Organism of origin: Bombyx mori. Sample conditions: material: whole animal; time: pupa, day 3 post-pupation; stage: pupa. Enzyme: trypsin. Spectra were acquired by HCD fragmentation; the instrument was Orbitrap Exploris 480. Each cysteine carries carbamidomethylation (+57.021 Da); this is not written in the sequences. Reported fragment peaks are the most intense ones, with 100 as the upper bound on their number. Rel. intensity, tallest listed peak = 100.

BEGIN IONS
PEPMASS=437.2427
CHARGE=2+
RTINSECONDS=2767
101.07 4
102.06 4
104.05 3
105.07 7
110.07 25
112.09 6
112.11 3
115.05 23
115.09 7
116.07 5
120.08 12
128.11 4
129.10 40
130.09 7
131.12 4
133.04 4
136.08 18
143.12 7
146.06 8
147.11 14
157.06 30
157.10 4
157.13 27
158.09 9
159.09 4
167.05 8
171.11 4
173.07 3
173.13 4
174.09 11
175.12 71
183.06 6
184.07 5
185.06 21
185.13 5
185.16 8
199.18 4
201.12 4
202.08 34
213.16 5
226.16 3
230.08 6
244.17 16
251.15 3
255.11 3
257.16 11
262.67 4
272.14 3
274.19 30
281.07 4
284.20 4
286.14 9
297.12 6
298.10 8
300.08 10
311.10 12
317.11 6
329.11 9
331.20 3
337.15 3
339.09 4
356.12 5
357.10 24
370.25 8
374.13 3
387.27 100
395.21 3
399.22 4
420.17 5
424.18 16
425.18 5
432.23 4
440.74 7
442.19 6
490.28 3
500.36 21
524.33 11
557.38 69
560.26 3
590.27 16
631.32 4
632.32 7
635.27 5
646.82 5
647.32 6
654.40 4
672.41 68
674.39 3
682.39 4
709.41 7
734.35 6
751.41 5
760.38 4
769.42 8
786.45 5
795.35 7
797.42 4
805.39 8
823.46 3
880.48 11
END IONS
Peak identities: 175.12: y1 +R, 274.19: y2 +V, 387.27: y3 +L, 500.36: y4 +I, 557.38: y5 +G, 672.41: y6 +D, 786.45: y7 +N, 202.08: b2 +SN, 317.11: b3 +D, 374.13: b4 +G, 158.09: y1-NH3, 257.16: y2-NH3, 370.25: y3-NH3, 654.40: y6-H2O, 769.42: y7-NH3, 184.07: b2-H2O, 185.06: b2-NH3, 300.08: b3-NH3, 356.12: b4-H2O, 357.10: b4-NH3, 174.09: a2, 143.12: internal GI-CO, 171.11: internal GI, 185.16: internal LV-CO, 213.16: internal LV, 230.08: internal ND, 286.14: internal DGI, 399.22: internal DGIL, 112.09: imm(R-NH3)
Interpretation: SNDGILVR
Match confidence: secure
Matched intensity: 51%
Cleavages seen: 7 of 7
Source protein: Aminopeptidase (101743240, I3VR81)
Protein positions: 294-301
Organism: Bombyx mori